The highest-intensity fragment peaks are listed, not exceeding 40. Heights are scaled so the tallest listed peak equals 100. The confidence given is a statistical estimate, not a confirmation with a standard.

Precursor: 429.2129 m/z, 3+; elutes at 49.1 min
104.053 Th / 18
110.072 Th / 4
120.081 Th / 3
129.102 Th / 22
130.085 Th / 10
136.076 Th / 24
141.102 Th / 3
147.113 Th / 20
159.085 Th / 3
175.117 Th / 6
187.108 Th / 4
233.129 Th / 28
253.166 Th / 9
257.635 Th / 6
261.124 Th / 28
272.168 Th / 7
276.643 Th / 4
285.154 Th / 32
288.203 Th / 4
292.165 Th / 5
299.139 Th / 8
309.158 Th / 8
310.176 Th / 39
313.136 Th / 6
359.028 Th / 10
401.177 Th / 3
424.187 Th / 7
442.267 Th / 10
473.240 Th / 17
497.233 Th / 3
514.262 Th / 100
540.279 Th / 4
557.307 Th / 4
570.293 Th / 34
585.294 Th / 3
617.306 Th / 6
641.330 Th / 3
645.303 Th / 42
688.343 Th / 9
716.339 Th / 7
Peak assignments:
  147.113 y_1 +K
  310.176 y_2 +Y
  473.240 y_3 +Y
  570.293 y_4 +P
  641.330 y_5 +A
  514.262 b_4
  257.635 b_4^2
  645.303 b_5 +M
  716.339 b_6 +A
  129.102 y_1-H2O
  130.085 y_1-NH3
  292.165 y_2-H2O
  253.166 b_2-NH3
  497.233 b_4-NH3
  617.306 a_5
  688.343 a_6
  233.129 int PY-CO
  261.124 int PY
  401.177 int RED
  424.187 int PYY
  104.053 immonium M
  136.076 immonium Y
Putative peptide: LREDMAPYYK - secure, 99%
Molecular formula: C58H88N14O17S | Calculated mass: 1284.6173 Da | Matched intensity: 78% | Backbone bonds with an ion: 6 of 9 | Protein match: Apolipoprotein A-I (APOA1, P08250) | Residues: 83-92 | Organism: Gallus gallus | Precursor neutral mass: 1284.617 Da | Order not fixed by the main ion series: L1-D4

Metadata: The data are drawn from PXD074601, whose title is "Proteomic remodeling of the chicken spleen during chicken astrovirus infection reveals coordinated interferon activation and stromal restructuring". The biological material was derived from Gallus gallus. Digestion enzyme: trypsin. MS/MS acquired on Q Exactive.